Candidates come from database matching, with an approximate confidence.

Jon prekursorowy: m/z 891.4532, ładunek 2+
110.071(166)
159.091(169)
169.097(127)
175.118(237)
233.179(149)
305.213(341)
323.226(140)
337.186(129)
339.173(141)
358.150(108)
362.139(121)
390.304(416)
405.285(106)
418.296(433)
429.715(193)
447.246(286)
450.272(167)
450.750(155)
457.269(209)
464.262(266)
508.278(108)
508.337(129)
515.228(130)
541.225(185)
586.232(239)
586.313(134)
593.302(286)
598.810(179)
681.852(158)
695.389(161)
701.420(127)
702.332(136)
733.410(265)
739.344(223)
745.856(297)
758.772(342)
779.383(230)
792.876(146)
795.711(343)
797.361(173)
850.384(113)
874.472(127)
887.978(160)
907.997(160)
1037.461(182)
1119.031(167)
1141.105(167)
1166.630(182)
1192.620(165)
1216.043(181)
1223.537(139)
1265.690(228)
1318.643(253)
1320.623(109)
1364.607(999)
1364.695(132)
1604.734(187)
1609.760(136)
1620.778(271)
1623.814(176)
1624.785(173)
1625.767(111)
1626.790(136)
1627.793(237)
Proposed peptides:
- [TMTpro]-LPTEEEWEFAAR 99%
Chemical formula: C75[13C]7H121N17[15N]2O25
Share of listed intensity explained: 32%
Taxon: Homo sapiens
Precursor neutral mass: 1780.892 Da
Stretches of unproven order: P2-E4, F9-A11
Marked peaks:
110.071(166) <unassigned>
159.091(169) <W immonium>
169.097(127) <unassigned>
175.118(237) <y1>
233.179(149) <unassigned>
305.213(341) <tag ion>
323.226(140) <unassigned>
337.186(129) <unassigned>
339.173(141) <unassigned>
358.150(108) <unassigned>
362.139(121) <unassigned>
390.304(416) <a1>
405.285(106) <unassigned>
418.296(433) <b1>
429.715(193) <unassigned>
447.246(286) <unassigned>
450.272(167) <unassigned>
450.750(155) <unassigned>
457.269(209) <unassigned>
464.262(266) <y4>
508.278(108) <unassigned>
508.337(129) <unassigned>
515.228(130) <unassigned>
541.225(185) <unassigned>
586.232(239) <internal PTEEE>
586.313(134) <unassigned>
593.302(286) <y5>
598.810(179) <unassigned>
681.852(158) <unassigned>
695.389(161) <unassigned>
701.420(127) <unassigned>
702.332(136) <unassigned>
733.410(265) <unassigned>
739.344(223) <unassigned>
745.856(297) <unassigned>
758.772(342) <unassigned>
779.383(230) <y6>
792.876(146) <unassigned>
795.711(343) <unassigned>
797.361(173) <unassigned>
850.384(113) <unassigned>
874.472(127) <b5>
887.978(160) <unassigned>
907.997(160) <unassigned>
1037.461(182) <y8>
1119.031(167) <unassigned>
1141.105(167) <unassigned>
1166.630(182) <unassigned>
1192.620(165) <unassigned>
1216.043(181) <unassigned>
1223.537(139) <unassigned>
1265.690(228) <unassigned>
1318.643(253) <b8>
1320.623(109) <unassigned>
1364.607(999) <y11>
1364.695(132) <unassigned>
1604.734(187) <unassigned>
1609.760(136) <unassigned>
1620.778(271) <unassigned>
1623.814(176) <unassigned>
1624.785(173) <unassigned>
1625.767(111) <unassigned>
1626.790(136) <unassigned>
1627.793(237) <unassigned>

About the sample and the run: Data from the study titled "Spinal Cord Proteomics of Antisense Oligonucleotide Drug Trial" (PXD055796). Sample source (organism): Homo sapiens. The sample: run type: fraction series; material: spinal cord tissue; extract: high-pH reversed-phase peptide fraction; fraction: 54. Enzymatic digestion was performed using trypsin. The instrument in this experiment was Orbitrap Astral; ions were fragmented by HCD.